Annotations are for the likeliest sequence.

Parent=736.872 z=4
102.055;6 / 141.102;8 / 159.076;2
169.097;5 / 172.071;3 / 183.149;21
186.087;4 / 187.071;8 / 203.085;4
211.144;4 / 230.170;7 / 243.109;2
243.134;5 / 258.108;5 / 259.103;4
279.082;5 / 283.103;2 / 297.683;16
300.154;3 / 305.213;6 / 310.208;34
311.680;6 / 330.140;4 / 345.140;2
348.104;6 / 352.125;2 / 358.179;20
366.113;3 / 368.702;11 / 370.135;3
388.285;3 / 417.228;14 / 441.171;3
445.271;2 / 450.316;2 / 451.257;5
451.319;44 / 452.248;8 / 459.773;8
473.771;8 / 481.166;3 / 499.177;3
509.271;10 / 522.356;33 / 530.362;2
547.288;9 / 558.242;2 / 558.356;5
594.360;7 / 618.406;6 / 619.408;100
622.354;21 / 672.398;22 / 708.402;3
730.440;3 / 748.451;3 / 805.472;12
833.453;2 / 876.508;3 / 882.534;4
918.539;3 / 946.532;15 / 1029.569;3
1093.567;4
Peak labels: 451.319 (y1 +K(+304.21)), 522.356 (y2 +A), 619.408 (y3 +P), 310.208 (y3^2), 748.451 (y4 +E), 805.472 (y5 +G), 876.508 (y6 +A), 452.248 (b1 +(+304.21)-M(+15.99)), 509.271 (b2 +G), 622.354 (b3 +I), 833.453 (b5 +NP), 946.532 (b6 +I), 1093.567 (b7 +M(+15.99)), 730.440 (y4-H2O), 1029.569 (y8-H2O), 445.271 (b2-CH4SO), 558.356 (b3-CH4SO), 672.398 (b4-CH4SO), 882.534 (b6-CH4SO), 594.360 (a3), 918.539 (a6), 141.102 (internal-PA-CO), 159.076 (internal-SA), 169.097 (internal-PA), 172.071 (internal-GN), 183.149 (internal-PI-CO), 186.087 (internal-NA), 187.071 (internal-GE), 211.144 (internal-PI), 243.109 (internal-GNA), 243.134 (internal-EL), 258.108 (internal-AGE), 259.103 (internal-SGN), 279.082 (internal-M(+15.99)M), 300.154 (internal-GEL), 330.140 (internal-SGNA), 345.140 (internal-SAGE), 348.104 (internal-M(+15.99)MS-H2O), 358.179 (internal-PIM(+15.99)), 366.113 (internal-M(+15.99)MS), 102.055 (immonium E), 305.213 (intact tag)
Candidate: (+304.21)-M(+15.99)GINPIM(+15.99)MSAGELESGNAGEPAK(+304.21), secure
Modifications: a TMTpro tag on the N-terminus, oxidation on M1, oxidation on M7 and a TMTpro tag on K23
Calculated mass: 2943.4637 Da
Share of listed intensity explained: 79%
Bond coverage: 12 of 22
Measured neutral mass: 2943.459 Da

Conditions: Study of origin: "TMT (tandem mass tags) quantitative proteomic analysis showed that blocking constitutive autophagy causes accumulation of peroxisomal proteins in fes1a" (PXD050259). Source species: Arabidopsis thaliana. The sample: material: seedlings; medium: MS solid medium. Protease used: trypsin. Fragmentation by HCD; spectra measured on Q Exactive HF.